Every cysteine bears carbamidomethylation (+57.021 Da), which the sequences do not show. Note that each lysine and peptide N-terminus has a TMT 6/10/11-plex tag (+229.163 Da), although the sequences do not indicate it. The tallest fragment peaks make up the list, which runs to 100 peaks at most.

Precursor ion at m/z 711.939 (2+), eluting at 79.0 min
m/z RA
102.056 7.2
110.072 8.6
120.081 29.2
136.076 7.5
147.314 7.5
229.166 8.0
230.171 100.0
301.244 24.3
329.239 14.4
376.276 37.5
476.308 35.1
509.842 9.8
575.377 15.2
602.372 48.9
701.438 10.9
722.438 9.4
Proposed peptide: VFVFVPEK [firm]
Modified residues: only the fixed ones; Calculated monoisotopic mass: 1421.8688 Da; Intensity explained: 89%; Bond coverage: 6 of 7; From protein: Lysosome membrane protein 2 isoform X1 (scarb2b, A0A2R8Q7M1); Protein positions: 119-126; Organism: Danio rerio; Measured neutral mass: 1421.863 Da
Matched peaks:
- 102.056: E immonium
- 120.081: F immonium
- 230.171: tag ion
- 301.244: a1
- 329.239: b1
- 376.276: y1
- 476.308: b2
- 575.377: b3
- 602.372: y3
- 701.438: y4
- 722.438: b4

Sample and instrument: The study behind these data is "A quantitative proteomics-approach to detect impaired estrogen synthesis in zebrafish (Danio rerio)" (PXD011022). The sample was obtained from Danio rerio. Experimental condition: material: testis; time: 21 days exposure. The peptides result from digestion with trypsin. The instrument was Q Exactive.